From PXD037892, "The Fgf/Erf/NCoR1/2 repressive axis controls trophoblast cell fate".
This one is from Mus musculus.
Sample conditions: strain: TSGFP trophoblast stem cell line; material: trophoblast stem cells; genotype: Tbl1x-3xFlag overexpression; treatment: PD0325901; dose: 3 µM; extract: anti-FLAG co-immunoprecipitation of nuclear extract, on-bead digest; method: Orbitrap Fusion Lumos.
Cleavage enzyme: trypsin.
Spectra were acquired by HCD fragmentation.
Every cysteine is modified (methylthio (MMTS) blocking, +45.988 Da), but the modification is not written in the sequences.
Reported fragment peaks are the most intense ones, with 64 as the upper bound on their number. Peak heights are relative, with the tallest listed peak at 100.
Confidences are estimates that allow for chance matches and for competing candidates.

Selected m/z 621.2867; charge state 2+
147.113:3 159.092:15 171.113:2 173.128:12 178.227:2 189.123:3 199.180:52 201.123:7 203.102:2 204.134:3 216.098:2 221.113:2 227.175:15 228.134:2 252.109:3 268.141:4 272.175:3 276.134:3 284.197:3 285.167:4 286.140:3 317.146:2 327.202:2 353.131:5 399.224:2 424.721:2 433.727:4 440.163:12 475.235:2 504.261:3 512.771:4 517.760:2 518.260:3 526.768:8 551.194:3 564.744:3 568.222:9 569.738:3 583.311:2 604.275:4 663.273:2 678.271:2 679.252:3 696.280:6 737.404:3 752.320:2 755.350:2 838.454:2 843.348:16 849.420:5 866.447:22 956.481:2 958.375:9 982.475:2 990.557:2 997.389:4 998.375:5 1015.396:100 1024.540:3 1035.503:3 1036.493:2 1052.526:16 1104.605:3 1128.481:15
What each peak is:
m/z 147.113: y1 +K
m/z 204.134: y2 +G
m/z 353.131: y3 +C
m/z 440.163: y4 +S
m/z 568.222: y5 +Q
m/z 696.280: y6 +Q
m/z 843.348: y7 +F
m/z 958.375: y8 +D
m/z 1015.396: y9 +G
m/z 1128.481: y10 +L
m/z 564.744: y10++
m/z 227.175: b2 +LL
m/z 284.197: b3 +G
m/z 399.224: b4 +D
m/z 551.194: y5-NH3
m/z 678.271: y6-H2O
m/z 679.252: y6-NH3
m/z 997.389: y9-H2O
m/z 998.375: y9-NH3
m/z 199.180: a2
m/z 171.113: internal-LG
m/z 216.098: internal-QS
m/z 276.134: internal-FQ
m/z 286.140: internal-LGD
Hits:
#1 LLGDFQQSCGK - 0.99
Modified residues: only the fixed ones | Bonds covered: 10 of 10 | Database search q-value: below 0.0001 | Taxon: Mus musculus | Observed mass: 1240.559 Da | Stretches of unproven order: none